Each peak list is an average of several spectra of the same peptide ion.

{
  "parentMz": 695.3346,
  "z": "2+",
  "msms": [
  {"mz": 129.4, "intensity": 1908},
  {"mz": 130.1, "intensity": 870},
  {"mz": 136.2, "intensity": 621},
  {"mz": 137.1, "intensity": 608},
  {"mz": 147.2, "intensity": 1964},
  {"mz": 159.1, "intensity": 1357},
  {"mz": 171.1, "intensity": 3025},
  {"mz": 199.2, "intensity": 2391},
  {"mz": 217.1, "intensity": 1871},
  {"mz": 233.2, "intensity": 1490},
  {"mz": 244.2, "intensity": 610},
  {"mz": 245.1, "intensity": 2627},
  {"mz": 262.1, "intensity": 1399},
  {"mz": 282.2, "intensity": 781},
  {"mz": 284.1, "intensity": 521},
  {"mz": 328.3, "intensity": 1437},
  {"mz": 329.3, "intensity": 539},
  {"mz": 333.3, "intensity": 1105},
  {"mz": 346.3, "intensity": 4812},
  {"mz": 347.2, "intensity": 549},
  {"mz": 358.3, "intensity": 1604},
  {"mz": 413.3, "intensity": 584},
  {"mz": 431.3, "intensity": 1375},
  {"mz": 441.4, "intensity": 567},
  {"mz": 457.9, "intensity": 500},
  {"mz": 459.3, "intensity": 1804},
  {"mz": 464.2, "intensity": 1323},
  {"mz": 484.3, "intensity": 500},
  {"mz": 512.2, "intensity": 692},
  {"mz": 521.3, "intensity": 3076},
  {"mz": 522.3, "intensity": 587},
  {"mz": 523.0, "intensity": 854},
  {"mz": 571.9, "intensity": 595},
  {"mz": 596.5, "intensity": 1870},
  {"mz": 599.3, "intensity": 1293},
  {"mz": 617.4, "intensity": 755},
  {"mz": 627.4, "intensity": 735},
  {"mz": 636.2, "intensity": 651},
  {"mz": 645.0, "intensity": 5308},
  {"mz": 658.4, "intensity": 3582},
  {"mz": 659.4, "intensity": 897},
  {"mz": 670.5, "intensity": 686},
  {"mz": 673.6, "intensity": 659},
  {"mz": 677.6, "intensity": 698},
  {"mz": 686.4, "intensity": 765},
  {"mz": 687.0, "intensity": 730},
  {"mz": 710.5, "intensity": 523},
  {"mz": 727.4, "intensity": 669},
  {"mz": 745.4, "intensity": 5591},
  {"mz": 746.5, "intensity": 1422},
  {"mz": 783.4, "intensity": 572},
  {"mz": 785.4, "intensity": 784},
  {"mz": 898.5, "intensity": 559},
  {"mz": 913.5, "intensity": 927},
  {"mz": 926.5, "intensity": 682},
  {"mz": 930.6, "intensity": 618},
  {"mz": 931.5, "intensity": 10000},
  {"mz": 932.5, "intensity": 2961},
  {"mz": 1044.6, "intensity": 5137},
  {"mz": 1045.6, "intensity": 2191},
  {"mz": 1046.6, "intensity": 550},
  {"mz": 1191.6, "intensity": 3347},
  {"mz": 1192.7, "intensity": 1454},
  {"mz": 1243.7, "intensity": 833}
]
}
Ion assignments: 147.2: y1 +K | 262.1: y2 +D | 333.3: y3 +A | 464.2: y4 +M | 521.3: y5 +G | 658.4: y6 +H | 745.4: y7 +S | 931.5: y8 +W | 1044.6: y9 +L | 523.0: y9 2+ | 1191.6: y10 +F | 596.5: y10 2+ | 645.0: y11 2+ +P | 199.2: b2 +TP | 346.3: b3 +F | 459.3: b4 +L | 926.5: b8 | 1243.7: b11 +MAD | 244.2: y2-H2O | 245.1: y2-NH3 | 727.4: y7-H2O | 913.5: y8-H2O | 328.3: b3-H2O | 441.4: b4-H2O | 627.4: b5-H2O | 171.1: a2 | 431.3: a4 | 617.4: a5 | 898.5: a8 | 686.4: parent-H2O 2+ | 159.1: immonium W | 522.3: y5 13C | 659.4: y6 13C | 746.5: y7 13C | 932.5: y8 13C | 1045.6: y9 13C | 1192.7: y10 13C
Candidates, best first:
- TPFLWSHGMADK	99%
PTMs: none; Formula: C64H92N16O17S; Theoretical neutral mass: 1388.6547 Da; Matched intensity: 78%; Order not shown by the fragments: none

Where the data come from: Organism(s): Zea mays. These are HCD spectra. Low-resolution MS/MS; allow 0.5 m/z on fragment masses.